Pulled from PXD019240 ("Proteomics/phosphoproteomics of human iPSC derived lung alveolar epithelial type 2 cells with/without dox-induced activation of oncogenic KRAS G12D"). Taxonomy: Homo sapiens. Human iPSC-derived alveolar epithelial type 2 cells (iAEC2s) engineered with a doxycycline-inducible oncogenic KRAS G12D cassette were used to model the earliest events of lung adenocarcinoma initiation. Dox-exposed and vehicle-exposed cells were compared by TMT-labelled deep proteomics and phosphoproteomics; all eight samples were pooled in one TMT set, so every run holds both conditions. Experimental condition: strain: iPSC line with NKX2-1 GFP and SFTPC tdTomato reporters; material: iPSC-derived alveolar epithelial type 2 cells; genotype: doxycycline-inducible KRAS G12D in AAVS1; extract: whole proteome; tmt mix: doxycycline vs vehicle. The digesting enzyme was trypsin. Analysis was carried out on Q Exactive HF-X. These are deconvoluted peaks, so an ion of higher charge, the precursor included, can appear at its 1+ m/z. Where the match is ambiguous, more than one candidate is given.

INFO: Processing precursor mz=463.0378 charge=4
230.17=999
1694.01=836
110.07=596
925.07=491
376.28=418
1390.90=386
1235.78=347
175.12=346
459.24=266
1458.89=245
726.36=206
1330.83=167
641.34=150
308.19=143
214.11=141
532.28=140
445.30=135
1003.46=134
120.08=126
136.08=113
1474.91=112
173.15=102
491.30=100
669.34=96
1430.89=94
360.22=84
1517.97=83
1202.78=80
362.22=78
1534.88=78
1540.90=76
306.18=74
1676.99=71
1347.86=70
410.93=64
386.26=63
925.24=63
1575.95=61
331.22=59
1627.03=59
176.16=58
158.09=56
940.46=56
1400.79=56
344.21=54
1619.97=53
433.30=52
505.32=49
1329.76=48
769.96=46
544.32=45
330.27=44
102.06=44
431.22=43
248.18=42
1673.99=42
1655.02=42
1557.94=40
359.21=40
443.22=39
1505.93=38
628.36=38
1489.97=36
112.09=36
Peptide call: [TMT6plex]-NN[Deamidated]GK[TMT6plex]K[TMT6plex]LMTVR
Match confidence: confident, 99%
Could also be: none close
Chemical formula: C72[13C]12H148N19[15N]3O21S
Calculated mass: 1848.1224 Da
Precursor error: -0.2 ppm
From protein: Small ribosomal subunit protein uS7 (RPS5, P46782)
Location: 82-91
Species: Homo sapiens
Observed mass: 1848.122 Da
Stretches of unproven order: L6-M7
Fragment ions: 112.09 R-NH3 immonium; 158.09 y1-NH3; 175.12 y1; 230.17 whole tag; 344.21 b1; 410.93 b5^3; 445.30 y7^3; 459.24 b2; 925.07 precursor^2; 1390.90 y8; 1474.91 b7; 1505.93 y9; 1557.94 b8-H2O; 1575.95 b8